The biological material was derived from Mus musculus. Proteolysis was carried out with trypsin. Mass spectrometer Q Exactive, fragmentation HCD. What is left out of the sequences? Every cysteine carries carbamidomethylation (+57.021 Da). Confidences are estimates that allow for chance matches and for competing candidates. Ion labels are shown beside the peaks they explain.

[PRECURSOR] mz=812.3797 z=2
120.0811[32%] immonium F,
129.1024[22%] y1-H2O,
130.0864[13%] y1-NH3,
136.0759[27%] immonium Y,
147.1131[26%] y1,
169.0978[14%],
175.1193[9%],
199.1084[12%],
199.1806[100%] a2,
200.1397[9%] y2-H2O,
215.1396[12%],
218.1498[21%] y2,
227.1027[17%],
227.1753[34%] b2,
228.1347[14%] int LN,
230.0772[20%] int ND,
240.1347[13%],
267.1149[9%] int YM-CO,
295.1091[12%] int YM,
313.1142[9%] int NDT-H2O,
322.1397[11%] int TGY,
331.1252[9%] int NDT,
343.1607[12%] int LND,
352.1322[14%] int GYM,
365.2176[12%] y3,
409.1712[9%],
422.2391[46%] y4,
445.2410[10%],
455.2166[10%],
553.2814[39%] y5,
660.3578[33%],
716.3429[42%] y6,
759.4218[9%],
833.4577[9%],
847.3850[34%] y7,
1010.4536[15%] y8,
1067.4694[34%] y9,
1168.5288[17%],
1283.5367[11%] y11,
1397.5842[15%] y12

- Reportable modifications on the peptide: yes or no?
  None to report.

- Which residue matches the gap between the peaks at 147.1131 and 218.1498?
  The step is 71.0367; alanine (A) has residue mass 71.0371 and matches it.

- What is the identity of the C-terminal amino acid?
  Lysine (K)

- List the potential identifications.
  ILNDTGYMYMGFAK
Match confidence: 99%

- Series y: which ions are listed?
  y1, y2, y3, y4, y5, y6, y7, y8, y9, y11 and y12.